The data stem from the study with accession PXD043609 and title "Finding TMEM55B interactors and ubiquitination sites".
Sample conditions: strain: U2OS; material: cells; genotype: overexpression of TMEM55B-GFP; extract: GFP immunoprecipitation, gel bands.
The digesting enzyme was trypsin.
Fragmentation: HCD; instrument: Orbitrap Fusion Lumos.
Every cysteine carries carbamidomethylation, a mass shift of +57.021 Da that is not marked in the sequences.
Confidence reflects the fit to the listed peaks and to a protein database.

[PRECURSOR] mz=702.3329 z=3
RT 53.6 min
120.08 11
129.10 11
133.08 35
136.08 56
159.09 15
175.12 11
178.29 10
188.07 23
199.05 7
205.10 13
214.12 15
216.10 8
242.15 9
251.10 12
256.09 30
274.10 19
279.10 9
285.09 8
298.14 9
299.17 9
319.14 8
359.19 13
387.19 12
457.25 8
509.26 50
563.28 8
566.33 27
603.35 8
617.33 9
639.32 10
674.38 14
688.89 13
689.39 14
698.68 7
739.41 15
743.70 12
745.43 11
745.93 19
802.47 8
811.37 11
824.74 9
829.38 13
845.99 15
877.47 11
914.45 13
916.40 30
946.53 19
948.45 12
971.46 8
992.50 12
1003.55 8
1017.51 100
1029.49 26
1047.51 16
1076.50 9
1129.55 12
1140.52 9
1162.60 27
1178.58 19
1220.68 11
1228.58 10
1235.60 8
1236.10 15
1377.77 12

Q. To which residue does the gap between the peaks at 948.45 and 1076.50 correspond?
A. The spacing comes out at 128.05. That corresponds to glutamine (Q), residue mass 128.06.

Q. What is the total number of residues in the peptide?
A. 17 residues long.

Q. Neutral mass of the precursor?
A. 2103.977 Da, the result of (m/z minus 1.00728) times 3.

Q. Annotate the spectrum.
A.
120.08  immonium F
129.10  y1-H2O
136.08  immonium Y
251.10  a2
279.10  b2
457.25  y3
811.37  y6-H2O
829.38  y6
916.40  y7
948.45  b8
971.46  y16^2
1029.49  y8
1076.50  b9
1140.52  y9-NH3
1228.58  y10

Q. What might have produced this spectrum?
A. {"YDDNQKLAQLSENEYFK": "firm"}

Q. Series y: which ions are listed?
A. y3, y6, y7, y8, y10 and y16.

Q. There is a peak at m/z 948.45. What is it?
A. m/z 948.45 is due to b8, that is, the first 8 residues (YDDNQKLA), charge 1+.